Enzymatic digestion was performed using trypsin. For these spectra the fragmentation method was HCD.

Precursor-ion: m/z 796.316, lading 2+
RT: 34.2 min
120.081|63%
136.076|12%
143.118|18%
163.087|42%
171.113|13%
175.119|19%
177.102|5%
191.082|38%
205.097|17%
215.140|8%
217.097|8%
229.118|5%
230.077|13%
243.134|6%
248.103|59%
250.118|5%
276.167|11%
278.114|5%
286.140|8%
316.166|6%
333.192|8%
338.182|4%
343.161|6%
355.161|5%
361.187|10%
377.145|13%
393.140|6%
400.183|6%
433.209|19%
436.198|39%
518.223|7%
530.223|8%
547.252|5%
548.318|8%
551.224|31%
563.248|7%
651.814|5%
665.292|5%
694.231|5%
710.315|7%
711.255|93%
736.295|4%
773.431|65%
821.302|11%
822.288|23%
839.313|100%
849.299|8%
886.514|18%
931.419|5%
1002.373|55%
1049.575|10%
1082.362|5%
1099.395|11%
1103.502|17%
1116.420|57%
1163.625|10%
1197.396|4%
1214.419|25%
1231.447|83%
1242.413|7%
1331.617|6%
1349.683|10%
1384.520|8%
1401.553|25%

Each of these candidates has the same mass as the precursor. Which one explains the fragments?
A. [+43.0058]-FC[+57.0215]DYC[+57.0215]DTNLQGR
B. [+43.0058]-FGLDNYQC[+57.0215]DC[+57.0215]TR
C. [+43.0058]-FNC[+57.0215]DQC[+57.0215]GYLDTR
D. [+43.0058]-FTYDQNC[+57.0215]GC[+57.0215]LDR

Candidate B, [+43.0058]-FGLDNYQC[+57.0215]DC[+57.0215]TR. Count the b and y ions that match: 3 for A, 13 for B, 4 for C and 3 for D.

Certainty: 90%
Interpreted peaks: y1 at 175.12; y2 at 276.17; y3 at 436.20; y4 at 551.22; y5 at 711.26; y6 at 839.31; y7 at 1002.37; y8 at 1116.42; y9 at 1231.45; y11 at 1401.55; b1 at 191.08; b2 at 248.10; b3 at 361.19; y5-17 at 694.23; y6-18 at 821.30; y6-17 at 822.29; y8-17 at 1099.40; y9-17 at 1214.42; y11-17 at 1384.52; b6-17 at 736.30; a1 at 163.09; a3 at 333.19; GL-28 internal at 143.12; GL internal at 171.11; LD internal at 229.12; DN internal at 230.08; NY-28 internal at 250.12; NY internal at 278.11; GLD internal at 286.14; LDN internal at 343.16; DNY internal at 393.14; GLDN internal at 400.18; imm. F at 120.08; imm. Y at 136.08